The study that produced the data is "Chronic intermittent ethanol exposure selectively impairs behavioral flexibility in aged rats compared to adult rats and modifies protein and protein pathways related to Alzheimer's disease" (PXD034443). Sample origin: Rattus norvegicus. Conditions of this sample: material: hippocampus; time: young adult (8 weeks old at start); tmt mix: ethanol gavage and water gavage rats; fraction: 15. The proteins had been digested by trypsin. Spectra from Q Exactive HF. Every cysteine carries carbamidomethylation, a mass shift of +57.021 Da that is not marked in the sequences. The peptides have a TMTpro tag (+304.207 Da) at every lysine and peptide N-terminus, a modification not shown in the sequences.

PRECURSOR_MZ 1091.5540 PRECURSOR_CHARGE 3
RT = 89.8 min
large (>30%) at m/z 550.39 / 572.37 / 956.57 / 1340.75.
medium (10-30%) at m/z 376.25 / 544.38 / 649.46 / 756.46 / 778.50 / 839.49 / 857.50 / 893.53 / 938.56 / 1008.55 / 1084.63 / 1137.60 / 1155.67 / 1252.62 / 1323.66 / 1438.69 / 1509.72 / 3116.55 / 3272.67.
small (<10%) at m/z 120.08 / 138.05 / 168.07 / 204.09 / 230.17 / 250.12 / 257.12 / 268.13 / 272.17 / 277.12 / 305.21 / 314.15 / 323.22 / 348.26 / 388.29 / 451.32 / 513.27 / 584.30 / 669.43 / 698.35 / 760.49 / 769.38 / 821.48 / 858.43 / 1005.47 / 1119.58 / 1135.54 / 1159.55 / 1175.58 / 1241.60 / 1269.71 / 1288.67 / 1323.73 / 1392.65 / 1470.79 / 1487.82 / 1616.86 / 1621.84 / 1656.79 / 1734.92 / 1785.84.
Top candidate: APVPSTVQANAFEFADADEDDEVKV
Confidence in the match: 99%
Calculated mass: 3271.6382 Da; Matched intensity: 82%; Cleavages seen: 22 of 24; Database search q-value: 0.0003; Protein match: Cdc42 effector protein 1 (Cdc42ep1, A1A5P0); Residues: 364-388; Taxon: Rattus norvegicus; Observed mass: 3271.640 Da
Interpreted peaks:
imm(F)	120.08
internal-ANA	257.12
internal-FE	277.12
intact tag	305.21
internal-QAN	314.15
a1	348.26
b1	376.25
internal-PSTVQ	513.27
a3	544.38
y2	550.39
b3	572.37
internal-PSTVQA	584.30
y3	649.46
b4	669.43
b5	756.46
y4-H2O	760.49
y4	778.50
b6-H2O	839.49
b6	857.50
y5	893.53
b7-H2O	938.56
b7	956.57
y6	1008.55
b8	1084.63
y7-H2O	1119.58
y7	1137.60
b9	1155.67
y8	1252.62
b10	1269.71
y9	1323.66
b11-NH3	1323.73
b11	1340.75
y10	1438.69
b12-NH3	1470.79
b12	1487.82
y11	1509.72
b13	1616.86
y12	1656.79
y13	1785.84